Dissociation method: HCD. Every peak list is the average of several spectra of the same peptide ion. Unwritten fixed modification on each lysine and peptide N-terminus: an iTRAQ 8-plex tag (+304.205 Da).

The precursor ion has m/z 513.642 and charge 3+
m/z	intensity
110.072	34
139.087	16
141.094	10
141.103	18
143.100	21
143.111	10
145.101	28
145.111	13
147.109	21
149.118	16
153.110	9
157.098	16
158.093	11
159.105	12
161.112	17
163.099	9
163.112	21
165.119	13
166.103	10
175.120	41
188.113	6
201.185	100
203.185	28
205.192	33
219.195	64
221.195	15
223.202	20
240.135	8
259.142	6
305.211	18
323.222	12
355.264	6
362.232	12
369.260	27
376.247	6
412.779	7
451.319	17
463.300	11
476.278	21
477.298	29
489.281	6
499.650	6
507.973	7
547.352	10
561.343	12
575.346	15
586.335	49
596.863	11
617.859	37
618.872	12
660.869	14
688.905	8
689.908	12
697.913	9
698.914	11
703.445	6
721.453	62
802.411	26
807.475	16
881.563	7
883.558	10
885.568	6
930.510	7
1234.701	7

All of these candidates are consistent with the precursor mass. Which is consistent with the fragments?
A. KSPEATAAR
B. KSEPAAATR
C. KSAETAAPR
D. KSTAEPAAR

Chosen: B (KSEPAAATR). How many b and y ions match? 7 for A, 9 for B, 4 for C and 6 for D.

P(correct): 0.99
Marked peaks: y1 175.120, y5 489.281, y6 586.335, y8 802.411, b1++ 369.260, b2++ 412.779, b3++ 477.298, b5++ 561.343, b6++ 596.863, y1-NH3 158.093, y2-NH3 259.142, parent-NH3+++ 507.973, int PAA 240.135, cleaved tag 305.211